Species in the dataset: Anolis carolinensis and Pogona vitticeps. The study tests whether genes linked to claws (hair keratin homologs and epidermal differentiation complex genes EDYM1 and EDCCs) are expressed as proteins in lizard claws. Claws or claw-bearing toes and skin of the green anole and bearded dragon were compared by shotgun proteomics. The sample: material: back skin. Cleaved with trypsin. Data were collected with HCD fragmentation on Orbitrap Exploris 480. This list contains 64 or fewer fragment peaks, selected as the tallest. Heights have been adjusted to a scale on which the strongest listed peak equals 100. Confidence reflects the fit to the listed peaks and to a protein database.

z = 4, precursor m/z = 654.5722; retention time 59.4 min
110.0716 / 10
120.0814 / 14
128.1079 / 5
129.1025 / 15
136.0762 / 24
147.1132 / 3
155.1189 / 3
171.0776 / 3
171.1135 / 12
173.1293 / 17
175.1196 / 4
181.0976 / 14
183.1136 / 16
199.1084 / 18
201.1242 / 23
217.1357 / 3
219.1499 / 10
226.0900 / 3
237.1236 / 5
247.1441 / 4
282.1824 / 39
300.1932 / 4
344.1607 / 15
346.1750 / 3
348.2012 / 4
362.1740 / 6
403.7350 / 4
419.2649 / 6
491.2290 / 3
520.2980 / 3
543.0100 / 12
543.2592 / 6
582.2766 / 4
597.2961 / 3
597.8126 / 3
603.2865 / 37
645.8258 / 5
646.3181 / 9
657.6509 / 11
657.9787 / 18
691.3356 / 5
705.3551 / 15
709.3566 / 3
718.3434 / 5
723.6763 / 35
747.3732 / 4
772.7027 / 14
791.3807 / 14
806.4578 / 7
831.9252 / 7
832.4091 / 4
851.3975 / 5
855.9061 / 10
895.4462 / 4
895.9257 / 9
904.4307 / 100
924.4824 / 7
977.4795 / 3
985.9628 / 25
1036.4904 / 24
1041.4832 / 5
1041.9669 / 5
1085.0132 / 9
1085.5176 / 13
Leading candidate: VTVFPTYPEGDGGRMSDTGKTLMR
Est. probability: 99%
Elemental formula: C112H179N31O37S2
Theoretical neutral mass: 2614.2520 Da
Mass error: +3.0 ppm
Intensity explained: 76%
Backbone bonds with an ion: 12 of 23
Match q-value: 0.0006
From protein: Collagen alpha-1(XII) chain isoform X1 (COL12A1, A0ABM5GDJ7)
Precursor neutral mass: 2614.260 Da
Order not shown by the fragments: V1-T2, G10-D11, G12-D17, T18-K20, T21-M23
Assigned peaks: 120.08: immonium F, 136.08: immonium Y, 171.11: int PT-CO, 173.13: a2, 175.12: y1, 181.10: int PT-H2O, 183.11: b2-H2O, 199.11: int PT, 201.12: b2, 219.15: int VF-CO, 247.14: int VF, 282.18: b3-H2O, 300.19: b3, 344.16: int PTY-H2O, 362.17: int PTY, 403.74: y7++, 520.30: y4, 603.29: y17+++, 657.65: y18+++, 691.34: y19+++, 705.36: y13++, 723.68: y20+++, 772.70: y21+++, 791.38: y15++, 806.46: y7, 855.91: y16++, 895.93: y17-NH3++, 904.43: y17++, 985.96: y18++, 1036.49: y19++, 1085.01: y20++, 1085.52: y20++ iso1